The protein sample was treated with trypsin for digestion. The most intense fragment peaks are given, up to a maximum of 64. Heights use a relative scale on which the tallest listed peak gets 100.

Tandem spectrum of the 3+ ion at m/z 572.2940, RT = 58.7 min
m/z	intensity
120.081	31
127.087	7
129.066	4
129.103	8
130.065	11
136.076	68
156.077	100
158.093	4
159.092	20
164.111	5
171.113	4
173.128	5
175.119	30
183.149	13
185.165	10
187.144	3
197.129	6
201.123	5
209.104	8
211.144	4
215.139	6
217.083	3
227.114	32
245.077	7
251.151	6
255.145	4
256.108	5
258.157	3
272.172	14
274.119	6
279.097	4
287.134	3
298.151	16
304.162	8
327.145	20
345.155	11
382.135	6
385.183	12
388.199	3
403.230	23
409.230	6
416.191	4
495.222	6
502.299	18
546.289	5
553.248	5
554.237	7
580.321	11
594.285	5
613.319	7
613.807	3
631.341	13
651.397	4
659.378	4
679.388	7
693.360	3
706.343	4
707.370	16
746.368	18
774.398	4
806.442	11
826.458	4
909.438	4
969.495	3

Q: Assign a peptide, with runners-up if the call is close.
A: LVLHEDVYDEVVER (prob. 99%)

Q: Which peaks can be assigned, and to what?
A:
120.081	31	none
127.087	7	none
129.066	4	none
129.103	8	none
130.065	11	none
136.076	68	imm. Y
156.077	100	none
158.093	4	y1-NH3
159.092	20	none
164.111	5	none
171.113	4	none
173.128	5	none
175.119	30	y1
183.149	13	none
185.165	10	a2
187.144	3	none
197.129	6	none
201.123	5	none
209.104	8	none
211.144	4	none
215.139	6	none
217.083	3	none
227.114	32	none
245.077	7	none
251.151	6	none
255.145	4	none
256.108	5	none
258.157	3	none
272.172	14	none
274.119	6	none
279.097	4	none
287.134	3	y2-NH3
298.151	16	none
304.162	8	y2
327.145	20	none
345.155	11	none
382.135	6	HED internal
385.183	12	none
388.199	3	none
403.230	23	y3
409.230	6	none
416.191	4	none
495.222	6	LHED internal
502.299	18	y4
546.289	5	none
553.248	5	none
554.237	7	none
580.321	11	none
594.285	5	none
613.319	7	none
613.807	3	none
631.341	13	y5
651.397	4	none
659.378	4	none
679.388	7	none
693.360	3	none
706.343	4	none
707.370	16	b6
746.368	18	y6
774.398	4	none
806.442	11	b7
826.458	4	none
909.438	4	y7
969.495	3	none

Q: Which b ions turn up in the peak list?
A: b6 and b7.

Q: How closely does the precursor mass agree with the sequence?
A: Compared with the calculated m/z (572.2931), the error amounts to +1.6 ppm.

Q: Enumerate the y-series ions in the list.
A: y1, y2, y3, y4, y5, y6 and y7.

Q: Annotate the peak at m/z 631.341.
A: m/z 631.341 corresponds to y5, i.e. the last 5 residues (EVVER), charge 1+.